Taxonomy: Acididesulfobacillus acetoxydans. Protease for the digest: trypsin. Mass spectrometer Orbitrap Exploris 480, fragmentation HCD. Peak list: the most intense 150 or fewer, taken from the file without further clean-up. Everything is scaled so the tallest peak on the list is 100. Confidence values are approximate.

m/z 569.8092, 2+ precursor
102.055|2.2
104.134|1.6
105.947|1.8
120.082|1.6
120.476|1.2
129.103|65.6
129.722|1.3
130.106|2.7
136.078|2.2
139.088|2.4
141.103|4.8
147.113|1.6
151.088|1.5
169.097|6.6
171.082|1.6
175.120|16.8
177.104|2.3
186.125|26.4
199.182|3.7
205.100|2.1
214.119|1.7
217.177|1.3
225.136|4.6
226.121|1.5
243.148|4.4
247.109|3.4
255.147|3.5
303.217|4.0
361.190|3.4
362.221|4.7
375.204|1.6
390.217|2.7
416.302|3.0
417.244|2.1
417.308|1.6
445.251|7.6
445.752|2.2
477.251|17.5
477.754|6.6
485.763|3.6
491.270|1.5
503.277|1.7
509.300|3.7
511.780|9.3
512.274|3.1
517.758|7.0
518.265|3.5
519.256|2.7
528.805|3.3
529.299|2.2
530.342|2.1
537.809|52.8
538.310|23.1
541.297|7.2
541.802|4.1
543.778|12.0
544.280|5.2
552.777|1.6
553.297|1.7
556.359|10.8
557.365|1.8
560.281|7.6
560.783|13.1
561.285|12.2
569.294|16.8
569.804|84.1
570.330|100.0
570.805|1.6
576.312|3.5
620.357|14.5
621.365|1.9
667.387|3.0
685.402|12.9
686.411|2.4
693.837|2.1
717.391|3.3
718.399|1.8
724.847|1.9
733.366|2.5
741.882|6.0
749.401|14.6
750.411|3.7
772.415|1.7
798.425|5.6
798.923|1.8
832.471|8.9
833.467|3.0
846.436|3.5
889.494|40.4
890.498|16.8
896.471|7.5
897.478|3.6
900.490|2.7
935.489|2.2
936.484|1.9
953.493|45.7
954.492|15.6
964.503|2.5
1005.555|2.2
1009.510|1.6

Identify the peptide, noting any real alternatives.
GKGFEGM(ox)IKR (almost certain)

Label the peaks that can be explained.
102.055 -> imm E, 120.082 -> imm F, 169.097 -> b2-NH3, 175.120 -> y1, 186.125 -> b2, 225.136 -> b3-H2O, 226.121 -> b3-NH3, 243.148 -> b3, 303.217 -> y2, 362.221 -> a4, 375.204 -> y6²⁺, 390.217 -> b4, 416.302 -> y3, 417.308 -> y3 isotope, 445.251 -> y8-CH4SO²⁺, 445.752 -> y8-CH4SO²⁺ isotope, 477.251 -> y8²⁺, 477.754 -> y8²⁺ isotope, 509.300 -> y9-CH4SO²⁺, 519.256 -> b5, 537.809 -> parent-CH4SO²⁺, 538.310 -> parent-CH4SO²⁺ isotope, 541.297 -> y9²⁺, 541.802 -> y9²⁺ isotope, 556.359 -> y5-CH4SO, 557.365 -> y5-CH4SO isotope, 620.357 -> y5, 621.365 -> y5 isotope, 685.402 -> y6-CH4SO, 686.411 -> y6-CH4SO isotope, 749.401 -> y6, 750.411 -> y6 isotope, 832.471 -> y7-CH4SO, 889.494 -> y8-CH4SO, 890.498 -> y8-CH4SO isotope, 896.471 -> y7, 897.478 -> y7 isotope, 935.489 -> y8-H2O, 936.484 -> y8-H2O isotope, 953.493 -> y8, 954.492 -> y8 isotope, 964.503 -> b9

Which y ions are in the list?
y1, y2, y3, y5, y6, y7, y8 and y9.

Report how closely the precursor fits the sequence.
The error is +6.5 ppm relative to the theoretical m/z of 569.8055.